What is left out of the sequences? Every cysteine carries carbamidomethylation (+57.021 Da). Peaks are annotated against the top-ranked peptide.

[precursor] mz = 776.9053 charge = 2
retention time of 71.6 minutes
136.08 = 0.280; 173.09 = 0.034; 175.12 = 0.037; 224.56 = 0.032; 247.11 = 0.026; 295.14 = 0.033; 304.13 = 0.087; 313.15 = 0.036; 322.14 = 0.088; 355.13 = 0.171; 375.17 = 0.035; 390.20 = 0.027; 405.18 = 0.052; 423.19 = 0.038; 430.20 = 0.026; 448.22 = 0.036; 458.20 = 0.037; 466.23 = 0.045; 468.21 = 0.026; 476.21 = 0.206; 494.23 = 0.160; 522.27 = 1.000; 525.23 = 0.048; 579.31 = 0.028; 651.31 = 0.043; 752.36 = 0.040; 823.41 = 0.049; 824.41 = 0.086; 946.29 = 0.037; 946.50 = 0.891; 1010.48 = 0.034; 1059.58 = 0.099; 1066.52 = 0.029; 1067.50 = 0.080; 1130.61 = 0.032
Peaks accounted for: y4 = 522.27, y8 = 946.50, immonium Y = 136.08, b5-H2O = 476.21, b5 = 494.23, y9 = 1059.58, b3 = 322.14, b3-H2O = 304.13, b4-H2O = 405.18, b4 = 423.19, y1 = 175.12, TA internal = 173.09, y10 = 1130.61
Candidate: TGYTAIPVLDPSYR - 90%
Matched intensity: 75%
Bonds covered: 6 of 13
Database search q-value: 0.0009
Taxon: Bacillus subtilis
Measured neutral mass: 1551.796 Da

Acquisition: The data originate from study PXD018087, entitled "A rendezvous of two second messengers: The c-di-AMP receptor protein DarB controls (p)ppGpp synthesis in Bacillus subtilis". In terms of species, the sample is from Bacillus subtilis subsp. subtilis str. 168. Sample details: strain: 168; material: affinity pull-down eluate; extract: SDS-PAGE gel band, in-gel trypsin digest. Digested with trypsin. Fragmented using HCD.